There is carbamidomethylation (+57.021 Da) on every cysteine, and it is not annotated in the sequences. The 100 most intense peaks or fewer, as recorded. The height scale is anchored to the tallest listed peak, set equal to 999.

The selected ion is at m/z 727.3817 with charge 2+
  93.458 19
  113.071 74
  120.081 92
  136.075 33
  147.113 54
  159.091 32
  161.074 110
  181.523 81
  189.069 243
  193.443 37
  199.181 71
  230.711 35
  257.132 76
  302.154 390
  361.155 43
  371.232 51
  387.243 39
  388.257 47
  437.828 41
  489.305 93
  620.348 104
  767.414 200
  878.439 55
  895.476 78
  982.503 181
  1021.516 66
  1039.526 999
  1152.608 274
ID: GMLIGSQFMTQLK
Confidence: 99%
Modified residues: none
Molecular formula: C64H108N16O18S2
Error: +1.3 ppm
Intensity explained: 85%
Bond coverage: 10 of 12
From protein: Myosin-D (Q9XYF6)
Position in protein: 637-649
Organism: Toxoplasma gondii
Order not shown by the fragments: G1-M2, Q11-L12
Fragment ions:
  147.11 y1 +K
  388.26 y3 +QL
  489.31 y4 +T
  620.35 y5 +M
  767.41 y6 +F
  895.48 y7 +Q
  982.50 y8 +S
  1039.53 y9 +G
  1152.61 y10 +I
  189.07 b2 +GM
  302.15 b3 +L
  371.23 y3-NH3
  878.44 y7-NH3
  1021.52 y9-H2O
  161.07 a2
  361.16 internal MTQ
  120.08 Imm-F

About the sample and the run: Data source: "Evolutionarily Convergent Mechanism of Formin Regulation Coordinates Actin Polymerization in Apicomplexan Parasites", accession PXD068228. The sample material stems from Toxoplasma gondii ME49. enzyme=trypsin. The mass spectrometer used for acquisition was Orbitrap Eclipse.